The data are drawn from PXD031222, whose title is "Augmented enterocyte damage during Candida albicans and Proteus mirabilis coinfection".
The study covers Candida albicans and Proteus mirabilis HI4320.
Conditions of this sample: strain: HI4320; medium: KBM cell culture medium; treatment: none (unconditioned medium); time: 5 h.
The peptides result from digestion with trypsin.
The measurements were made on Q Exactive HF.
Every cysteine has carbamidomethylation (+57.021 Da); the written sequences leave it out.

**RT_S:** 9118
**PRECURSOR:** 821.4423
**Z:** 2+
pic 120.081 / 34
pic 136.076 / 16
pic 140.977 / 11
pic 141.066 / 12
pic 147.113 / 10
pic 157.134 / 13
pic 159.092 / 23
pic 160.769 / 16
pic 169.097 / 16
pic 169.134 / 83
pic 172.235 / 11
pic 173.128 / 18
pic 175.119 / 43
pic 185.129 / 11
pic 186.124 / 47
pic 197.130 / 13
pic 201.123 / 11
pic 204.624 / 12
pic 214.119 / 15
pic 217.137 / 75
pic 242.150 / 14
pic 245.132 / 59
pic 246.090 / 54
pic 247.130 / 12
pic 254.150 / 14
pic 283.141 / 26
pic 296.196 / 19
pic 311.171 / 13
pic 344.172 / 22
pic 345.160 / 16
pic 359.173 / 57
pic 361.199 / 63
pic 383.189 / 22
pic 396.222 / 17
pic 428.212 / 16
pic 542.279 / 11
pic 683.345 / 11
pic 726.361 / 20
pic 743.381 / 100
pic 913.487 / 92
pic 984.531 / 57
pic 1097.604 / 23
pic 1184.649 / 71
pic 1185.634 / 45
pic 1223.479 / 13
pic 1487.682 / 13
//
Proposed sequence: IMNVSLAGLPVGEWR
Confidence: 99%
Mods: none
Formula: C74H120N20O20S
Monoisotopic mass: 1640.8708 Da
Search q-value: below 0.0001
Taxon: Proteus mirabilis
Annotated peaks: 743.381 is y6, 913.487 is y8, 169.134 is internal PV-CO, 217.137 is a2, 1184.649 is y11, 361.199 is y2, 245.132 is b2, 984.531 is y9, 359.173 is b3, 246.090 is internal MN, 186.124 is internal NV-CO, 175.119 is y1, 1097.604 is y10, 159.092 is immonium W, 344.172 is y2-NH3, 726.361 is y6-NH3, 173.128 is internal SL-CO, 345.160 is internal MNV, 214.119 is internal NV, 242.150 is internal LAG, 254.150 is internal PVG, 157.134 is internal LA-CO, 197.130 is internal PV, 185.129 is internal LA, 201.123 is internal SL